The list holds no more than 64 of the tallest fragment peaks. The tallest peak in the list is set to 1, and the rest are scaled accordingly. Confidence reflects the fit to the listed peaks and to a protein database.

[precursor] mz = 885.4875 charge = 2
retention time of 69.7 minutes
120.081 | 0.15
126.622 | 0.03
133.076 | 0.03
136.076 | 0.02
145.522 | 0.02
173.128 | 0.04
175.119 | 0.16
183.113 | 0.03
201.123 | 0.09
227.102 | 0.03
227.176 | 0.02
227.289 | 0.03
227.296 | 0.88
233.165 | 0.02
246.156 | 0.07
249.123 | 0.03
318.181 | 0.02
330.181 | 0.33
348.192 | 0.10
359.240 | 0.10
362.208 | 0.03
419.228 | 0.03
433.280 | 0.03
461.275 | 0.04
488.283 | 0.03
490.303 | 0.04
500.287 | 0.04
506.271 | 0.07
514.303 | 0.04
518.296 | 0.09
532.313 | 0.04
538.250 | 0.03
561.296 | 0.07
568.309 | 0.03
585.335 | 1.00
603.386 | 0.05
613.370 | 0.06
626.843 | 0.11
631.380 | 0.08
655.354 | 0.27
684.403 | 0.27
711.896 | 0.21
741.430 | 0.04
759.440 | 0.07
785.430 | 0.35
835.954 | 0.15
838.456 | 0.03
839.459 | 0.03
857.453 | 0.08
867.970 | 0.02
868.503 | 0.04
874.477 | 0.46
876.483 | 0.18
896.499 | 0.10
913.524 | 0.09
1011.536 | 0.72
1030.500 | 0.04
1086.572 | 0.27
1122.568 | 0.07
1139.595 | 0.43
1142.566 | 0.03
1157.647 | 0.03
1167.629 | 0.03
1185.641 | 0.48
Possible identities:
1. VTFLGLQHW[Trp->Kynurenin]VPELAR 90%
Modifications: oxidation to kynurenine on W9; Monoisotopic mass: 1768.9624 Da; Error: -1.1 ppm; Matched intensity: 84%; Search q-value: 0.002; Protein: Lactadherin (MFGE8, Q08431); Protein positions: 93-107; Organism: Homo sapiens; Measured neutral mass: 1768.960 Da
Explained peaks: 175.119 [y1], 246.156 [y2], 359.240 [y3], 488.283 [y4], 585.335 [y5], 684.403 [y6], 874.477 [y7], 1011.536 [y8], 506.271 [y8^2], 1139.595 [y9], 626.843 [y10^2], 655.354 [y11^2], 711.896 [y12^2], 785.430 [y13^2], 835.954 [y14^2], 201.123 [b2], 348.192 [b3], 461.275 [b4], 518.296 [b5], 631.380 [b6], 759.440 [b7], 896.499 [b8], 1086.572 [b9], 1185.641 [b10], 568.309 [y5-NH3], 857.453 [y7-NH3], 1122.568 [y9-NH3], 561.296 [y9-H2O^2], 183.113 [b2-H2O], 330.181 [b3-H2O], 500.287 [b5-H2O], 613.370 [b6-H2O], 741.430 [b7-H2O], 1167.629 [b10-H2O], 173.128 [a2], 433.280 [a4], 490.303 [a5], 603.386 [a6], 868.503 [a8], 1157.647 [a10], 876.483 [precursor-H2O^2], 227.102 [PE internal], 249.123 [TF internal], 318.181 [FLG internal], 362.208 [TFL internal], 419.228 [TFLG internal], 120.081 [Imm-F]

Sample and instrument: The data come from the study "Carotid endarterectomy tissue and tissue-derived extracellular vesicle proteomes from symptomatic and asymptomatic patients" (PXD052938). Derived from Homo sapiens. The protein sample was treated with trypsin for digestion. Instrument: Orbitrap Exploris 480 (fragmentation by HCD).